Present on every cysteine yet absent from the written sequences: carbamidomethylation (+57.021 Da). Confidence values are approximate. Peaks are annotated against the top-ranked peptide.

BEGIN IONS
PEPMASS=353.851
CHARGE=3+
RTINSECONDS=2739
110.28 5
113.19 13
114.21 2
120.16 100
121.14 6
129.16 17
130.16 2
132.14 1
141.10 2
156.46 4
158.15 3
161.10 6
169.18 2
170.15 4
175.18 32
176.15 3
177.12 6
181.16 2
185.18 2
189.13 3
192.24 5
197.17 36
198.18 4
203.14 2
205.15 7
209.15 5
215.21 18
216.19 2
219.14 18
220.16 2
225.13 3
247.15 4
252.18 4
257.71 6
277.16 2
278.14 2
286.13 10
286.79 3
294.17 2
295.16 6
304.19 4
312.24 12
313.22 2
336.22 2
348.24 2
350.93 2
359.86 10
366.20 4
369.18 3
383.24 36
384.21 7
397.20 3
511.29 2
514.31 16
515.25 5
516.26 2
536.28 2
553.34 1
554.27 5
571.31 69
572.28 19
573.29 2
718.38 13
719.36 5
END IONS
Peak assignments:
mz,ion
175.18,y1
312.24,y2
383.24,y3
514.31,y4
257.71,y4(2+)
571.31,y5
286.13,y5(2+)
718.38,y6
359.86,y6(2+)
158.15,y1-NH3
295.16,y2-NH3
225.13,b2-H2O
215.21,a2
120.16,Imm-F
384.21,y3+i
515.25,y4+i
572.28,y5+i
719.36,y6+i
Assignment: EIVFGMAHR (99%)
Chemical formula: C47H74N14O12S
Calculated mass: 1058.5331 Da
Backbone bonds with an ion: 6 of 8
Measured neutral mass: 1058.531 Da
Order taken from the database: E1-V3

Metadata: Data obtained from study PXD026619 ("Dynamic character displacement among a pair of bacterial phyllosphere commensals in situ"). Species in the dataset: Rhizobium sp. Leaf68 and Sphingomonas sp. Leaf257. Protein cleavage by trypsin. The measurements used Orbitrap Fusion as the mass spectrometer and HCD for fragmentation. The fragment scans are low resolution (about ±0.5 m/z).